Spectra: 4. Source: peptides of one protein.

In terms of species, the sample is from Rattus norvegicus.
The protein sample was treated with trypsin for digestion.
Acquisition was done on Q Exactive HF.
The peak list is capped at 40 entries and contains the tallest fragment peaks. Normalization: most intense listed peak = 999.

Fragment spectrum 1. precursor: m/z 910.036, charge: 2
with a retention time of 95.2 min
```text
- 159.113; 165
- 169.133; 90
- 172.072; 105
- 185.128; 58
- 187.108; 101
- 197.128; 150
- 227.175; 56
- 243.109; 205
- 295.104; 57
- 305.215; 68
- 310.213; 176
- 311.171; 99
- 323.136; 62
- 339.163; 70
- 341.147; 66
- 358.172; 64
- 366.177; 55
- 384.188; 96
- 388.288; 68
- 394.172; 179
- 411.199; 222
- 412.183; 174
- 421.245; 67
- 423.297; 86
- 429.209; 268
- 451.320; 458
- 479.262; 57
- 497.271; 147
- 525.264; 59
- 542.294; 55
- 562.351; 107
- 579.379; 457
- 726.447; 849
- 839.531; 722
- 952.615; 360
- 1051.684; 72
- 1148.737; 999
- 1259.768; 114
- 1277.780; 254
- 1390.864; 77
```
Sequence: SVGNAIEPVILFQK(tmtpro), probability 99%
What each peak is: {"a_2": 159.113, "internal PV-CO": 169.133, "internal GN": 172.072, "internal AI": 185.128, "b_2": 187.108, "internal PV": 197.128, "internal IL": 227.175, "internal GNA": 243.109, "intact tag": 305.215, "internal PVI": 310.213, "b_4-NH3": 341.147, "b_4": 358.172, "b_5-H2O": 411.199, "b_5-NH3": 412.183, "internal PVIL": 423.297, "b_5": 429.209, "y_1": 451.320, "b_6-NH3": 525.264, "b_6": 542.294, "y_2-NH3": 562.351, "y_2": 579.379, "y_3": 726.447, "y_4": 839.531, "y_5": 952.615, "y_6": 1051.684, "y_7": 1148.737, "y_8-H2O": 1259.768, "y_8": 1277.780, "y_9": 1390.864}

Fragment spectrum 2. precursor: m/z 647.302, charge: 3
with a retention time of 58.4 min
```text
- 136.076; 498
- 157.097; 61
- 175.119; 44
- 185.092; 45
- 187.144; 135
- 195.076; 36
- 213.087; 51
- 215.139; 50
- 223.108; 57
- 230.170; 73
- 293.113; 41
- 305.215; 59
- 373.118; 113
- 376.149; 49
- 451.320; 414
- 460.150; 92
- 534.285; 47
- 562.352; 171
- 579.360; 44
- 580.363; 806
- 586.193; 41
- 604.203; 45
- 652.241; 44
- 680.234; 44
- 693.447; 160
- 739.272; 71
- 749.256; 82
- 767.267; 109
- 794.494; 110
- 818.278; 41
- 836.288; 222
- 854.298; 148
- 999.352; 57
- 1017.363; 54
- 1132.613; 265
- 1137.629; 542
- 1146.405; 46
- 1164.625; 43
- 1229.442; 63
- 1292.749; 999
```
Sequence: SPC(cam)DSGYSYETIEK(tmtpro), probability 98%
What each peak is: {"immonium Y": 136.076, "a_2": 157.097, "b_2": 185.092, "internal TI-CO": 187.144, "internal TI": 215.139, "internal YE": 293.113, "intact tag": 305.215, "internal PC(cam)D": 373.118, "y_1": 451.320, "b_4": 460.150, "y_2-H2O": 562.352, "y_2": 580.363, "b_6-H2O": 586.193, "b_6": 604.203, "internal PC(cam)DSGY": 680.234, "y_3": 693.447, "a_7": 739.272, "b_7-H2O": 749.256, "b_7": 767.267, "y_4": 794.494, "b_8-H2O": 836.288, "b_8": 854.298, "b_9-H2O": 999.352, "b_9": 1017.363, "b_10": 1146.405, "b_11-H2O": 1229.442}

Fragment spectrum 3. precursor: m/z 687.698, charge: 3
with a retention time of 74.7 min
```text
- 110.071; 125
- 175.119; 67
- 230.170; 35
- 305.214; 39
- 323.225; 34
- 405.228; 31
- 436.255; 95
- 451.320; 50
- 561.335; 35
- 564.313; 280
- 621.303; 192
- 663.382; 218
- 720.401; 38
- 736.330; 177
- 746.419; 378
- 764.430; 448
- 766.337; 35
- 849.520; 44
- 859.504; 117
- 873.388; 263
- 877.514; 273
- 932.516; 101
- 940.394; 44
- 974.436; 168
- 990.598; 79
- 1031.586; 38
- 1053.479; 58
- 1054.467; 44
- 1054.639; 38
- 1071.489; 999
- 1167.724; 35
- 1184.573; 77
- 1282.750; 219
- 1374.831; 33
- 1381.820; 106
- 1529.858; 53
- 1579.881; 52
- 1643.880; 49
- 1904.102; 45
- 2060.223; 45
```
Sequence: (tmtpro)-MQVTLIPTHDSEVMR, probability 99%
What each peak is: {"immonium H": 110.071, "y_1": 175.119, "intact tag": 305.214, "y_3": 405.228, "b_1": 436.255, "b_2": 564.313, "y_5": 621.303, "b_3": 663.382, "y_6": 736.330, "b_4-H2O": 746.419, "b_4": 764.430, "a_5": 849.520, "b_5-H2O": 859.504, "y_7": 873.388, "b_5": 877.514, "y_8": 974.436, "b_6": 990.598, "y_9-H2O": 1053.479, "y_9-NH3": 1054.467, "y_9": 1071.489, "y_10": 1184.573}

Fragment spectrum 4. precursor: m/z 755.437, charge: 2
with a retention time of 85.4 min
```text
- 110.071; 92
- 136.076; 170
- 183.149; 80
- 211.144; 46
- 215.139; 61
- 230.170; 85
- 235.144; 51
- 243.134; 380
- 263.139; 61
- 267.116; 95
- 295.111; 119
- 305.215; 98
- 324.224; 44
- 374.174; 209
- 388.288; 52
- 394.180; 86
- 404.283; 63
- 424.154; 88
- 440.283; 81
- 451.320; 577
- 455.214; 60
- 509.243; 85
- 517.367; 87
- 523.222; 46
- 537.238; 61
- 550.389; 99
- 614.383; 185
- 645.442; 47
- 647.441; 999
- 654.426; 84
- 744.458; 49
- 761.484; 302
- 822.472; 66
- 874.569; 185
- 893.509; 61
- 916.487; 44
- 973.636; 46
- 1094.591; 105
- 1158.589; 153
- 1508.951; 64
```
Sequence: LEMYVLNPVK(tmtpro), probability 99%
What each peak is: {"immonium Y": 136.076, "a_2": 215.139, "internal YV-CO": 235.144, "b_2": 243.134, "internal YV": 263.139, "internal MY-CO": 267.116, "internal MY": 295.111, "intact tag": 305.215, "b_3": 374.174, "internal MYV": 394.180, "internal EMY": 424.154, "y_1": 451.320, "a_4": 509.243, "internal EMYV": 523.222, "b_4": 537.238, "y_2": 550.389, "y_3": 647.441, "y_4-NH3": 744.458, "y_4": 761.484, "y_5": 874.569, "y_6": 973.636}

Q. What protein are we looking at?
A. Microtubule-associated protein 1B (Map1b, P15205).